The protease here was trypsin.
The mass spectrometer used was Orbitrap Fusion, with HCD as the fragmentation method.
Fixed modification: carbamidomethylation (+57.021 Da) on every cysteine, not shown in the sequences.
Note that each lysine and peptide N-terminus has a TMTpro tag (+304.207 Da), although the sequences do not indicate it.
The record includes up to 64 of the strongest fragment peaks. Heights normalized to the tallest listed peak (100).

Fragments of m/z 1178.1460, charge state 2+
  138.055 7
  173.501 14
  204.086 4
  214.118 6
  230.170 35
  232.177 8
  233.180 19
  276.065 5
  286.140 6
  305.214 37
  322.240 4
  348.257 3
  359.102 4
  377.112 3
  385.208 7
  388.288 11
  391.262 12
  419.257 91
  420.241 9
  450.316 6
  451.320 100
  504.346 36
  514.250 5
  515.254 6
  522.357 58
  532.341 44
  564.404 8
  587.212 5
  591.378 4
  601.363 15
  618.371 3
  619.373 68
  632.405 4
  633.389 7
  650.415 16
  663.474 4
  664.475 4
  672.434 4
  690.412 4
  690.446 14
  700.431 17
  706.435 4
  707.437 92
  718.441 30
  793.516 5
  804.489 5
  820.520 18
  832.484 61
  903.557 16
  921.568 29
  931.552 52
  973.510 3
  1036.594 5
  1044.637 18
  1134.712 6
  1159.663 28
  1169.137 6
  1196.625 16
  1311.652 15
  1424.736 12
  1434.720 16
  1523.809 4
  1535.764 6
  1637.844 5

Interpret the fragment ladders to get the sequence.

Since the precursor at m/z 1178.1460 has charge 2+, its neutral mass is 2354.277 Da.

y ladder, read from the C-terminal end, beginning with water plus a proton (19.018):
y1 451.320: +432.302 = K(+304.21)
y2 522.357: +71.037 = A
y3 650.415: +128.058 = Q
y4 707.437: +57.022 = G
y5 820.520: +113.083 = L/I
y6 921.568: +101.048 = T
y7 1036.594: +115.026 = D
y8 1196.625: +160.031 = C(+57.02)
y9 1311.652: +115.027 = D
y10 1424.736: +113.084 = L/I
y11 1523.809: +99.073 = V
y12 1637.844: +114.035 = N
How far from the last y ion to MH+? 717.44 = an unread stretch

Stepping through the b ions from the N-terminus, beginning from a proton (1.007):
b1 419.257: +418.250 = N with the terminal +304.21
b2 532.341: +113.084 = L/I
b3 619.373: +87.032 = S
b4 718.441: +99.068 = V
b5 832.484: +114.043 = N
b6 931.552: +99.068 = V
b7 1044.637: +113.085 = L/I
b8 1159.663: +115.026 = D
b10 1434.720: +275.057 = possibly C(+57.02) + D
b11 1535.764: +101.044 = T

matched_peptide = NISVNVLDCDTIGQAK; calculated_mass = 2354.276 Da. These steps cannot tell L from I.

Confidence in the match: near certain
Annotation:
y1	451.320
y2	522.357
y3	650.415
y4	707.437
y5	820.520
y6	921.568
y7	1036.594
y8	1196.625
y9	1311.652
y10	1424.736
y11	1523.809
y12	1637.844
b1	419.257
b2	532.341
b3	619.373
b4	718.441
b5	832.484
b6	931.552
b7	1044.637
b8	1159.663
b10	1434.720
b11	1535.764
y3-H2O	632.405
y3-NH3	633.389
y4-NH3	690.412
y6-H2O	903.557
b3-H2O	601.363
b4-H2O	700.431
a1	391.262
a2	504.346
a3	591.378
a4	690.446
a5	804.489
precursor-H2O++	1169.137
internal VN	214.118
internal DC	276.065
internal CDT-H2O	359.102
internal CDT	377.112
cleaved tag	305.214